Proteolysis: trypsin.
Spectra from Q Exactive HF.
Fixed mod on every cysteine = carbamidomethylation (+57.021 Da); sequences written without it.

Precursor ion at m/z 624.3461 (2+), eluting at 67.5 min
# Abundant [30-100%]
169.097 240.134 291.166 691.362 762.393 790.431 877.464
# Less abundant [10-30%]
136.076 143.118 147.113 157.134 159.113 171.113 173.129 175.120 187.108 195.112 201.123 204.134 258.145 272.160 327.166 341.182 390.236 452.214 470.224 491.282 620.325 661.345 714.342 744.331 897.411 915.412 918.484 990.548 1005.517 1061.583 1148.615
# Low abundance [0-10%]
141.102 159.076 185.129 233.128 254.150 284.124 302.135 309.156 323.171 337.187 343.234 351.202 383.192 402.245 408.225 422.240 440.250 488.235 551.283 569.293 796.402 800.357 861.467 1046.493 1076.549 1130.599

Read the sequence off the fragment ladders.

The precursor ion (m/z 624.3461, charge 2+) has a neutral mass of 1246.678 Da.

Beginning at water plus a proton (19.018), read the y ions from the C-terminus:
y1 147.113: +128.095 = K
y2 204.134: +57.021 = G
y3 291.166: +87.032 = S
y4 390.236: +99.070 = V
y? 691.362: +301.126 = maybe D + W; order not shown
y? 790.431: +99.069 = V
y? 877.464: +87.033 = S
y? 990.548: +113.084 = L/I
y? 1061.583: +71.035 = A
y? 1148.615: +87.032 = S
Last y ion to whole peptide (MH+): 99.07 = V

Here is the b series, read from the N-terminus and starting from a proton (1.007):
b2 187.108: +186.101 = maybe S + V; order not shown
b3 258.145: +71.037 = A

That gives VSALSV[301.126]VSGK; these steps do not settle the rest. Any L could be I.

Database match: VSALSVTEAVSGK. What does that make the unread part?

301.126 = TEA (calculated 301.127)
Peptide mass: 1246.677 Da (calculated).

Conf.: 99%
What each peak is:
mz,ion
143.118,internal AV-CO
147.113,y1
157.134,internal AL-CO
159.076,internal SA
159.113,a2
169.097,b2-H2O
171.113,internal AV
173.129,internal LS-CO
185.129,internal AL
187.108,b2
201.123,internal LS
204.134,y2
240.134,b3-H2O
254.150,internal SAL-H2O
258.145,b3
272.160,internal SAL
284.124,internal TEA-H2O
291.166,y3
302.135,internal TEA
390.236,y4
440.250,b5-H2O
691.362,y7
790.431,y8
877.464,y9
990.548,y10
1061.583,y11
1130.599,y12-H2O
1148.615,y12